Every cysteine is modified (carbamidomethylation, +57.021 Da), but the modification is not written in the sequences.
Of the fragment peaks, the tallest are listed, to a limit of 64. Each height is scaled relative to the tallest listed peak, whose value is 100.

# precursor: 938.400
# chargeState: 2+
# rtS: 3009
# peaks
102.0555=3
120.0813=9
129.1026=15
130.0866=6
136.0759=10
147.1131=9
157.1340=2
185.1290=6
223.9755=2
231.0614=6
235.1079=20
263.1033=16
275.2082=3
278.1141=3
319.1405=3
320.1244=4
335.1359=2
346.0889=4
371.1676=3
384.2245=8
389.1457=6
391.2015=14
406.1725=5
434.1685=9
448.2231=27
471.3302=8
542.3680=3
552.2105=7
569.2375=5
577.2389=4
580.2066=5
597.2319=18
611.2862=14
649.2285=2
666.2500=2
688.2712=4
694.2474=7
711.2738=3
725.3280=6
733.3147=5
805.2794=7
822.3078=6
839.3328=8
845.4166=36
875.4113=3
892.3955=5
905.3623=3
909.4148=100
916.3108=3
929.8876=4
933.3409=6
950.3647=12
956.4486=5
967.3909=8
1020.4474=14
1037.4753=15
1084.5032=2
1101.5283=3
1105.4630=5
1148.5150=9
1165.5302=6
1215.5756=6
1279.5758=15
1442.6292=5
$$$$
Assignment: DFGNYNQQPSNYGPM[Oxidation]K
Chance of being right: 0.99
Modifications: oxidation on M15
Formula: C81H114N22O28S
Calculated mass: 1874.7894 Da
Share of listed intensity explained: 82%
Bond coverage: 12 of 15
Protein match: Heterogeneous nuclear ribonucleoproteins A2/B1 (HNRNPA2B1, P22626)
Observed mass: 1874.785 Da
Residues the ladder does not order: D1-F2, P9-S10, P14-M15
Peak labels: 120.0813 -> imm. F, 129.1026 -> y1-H2O, 130.0866 -> y1-NH3, 136.0759 -> imm. Y, 147.1131 -> y1, 235.1079 -> a2, 263.1033 -> b2, 278.1141 -> internal NY, 319.1405 -> internal FGN, 320.1244 -> b3, 335.1359 -> internal GNY, 371.1676 -> internal NQQ, 384.2245 -> y4-CH4SO, 391.2015 -> y3, 406.1725 -> a4, 434.1685 -> b4, 448.2231 -> y4, 569.2375 -> a5, 580.2066 -> b5-NH3, 597.2319 -> b5, 611.2862 -> y5, 694.2474 -> b6-NH3, 711.2738 -> b6, 725.3280 -> y6, 822.3078 -> b7-NH3, 839.3328 -> b7, 845.4166 -> y8-CH4SO, 892.3955 -> y8-NH3, 909.4148 -> y8, 929.8876 -> prec-NH3++, 950.3647 -> b8-NH3, 967.3909 -> b8, 1020.4474 -> y9-NH3, 1037.4753 -> y9, 1101.5283 -> y10-CH4SO, 1148.5150 -> y10-NH3, 1165.5302 -> y10, 1215.5756 -> y11-CH4SO, 1279.5758 -> y11, 1442.6292 -> y12

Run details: The sample under study is from Homo sapiens. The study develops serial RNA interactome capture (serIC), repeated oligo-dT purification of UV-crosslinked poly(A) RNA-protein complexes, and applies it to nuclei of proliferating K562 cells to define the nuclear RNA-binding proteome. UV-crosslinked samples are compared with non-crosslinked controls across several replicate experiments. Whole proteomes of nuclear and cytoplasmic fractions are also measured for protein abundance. Sample details: strain: K562; material: nuclear fraction; extract: total protein; method: nanoLC-MS/MS Q Exactive Plus, data-dependent. For these spectra the fragmentation method was HCD.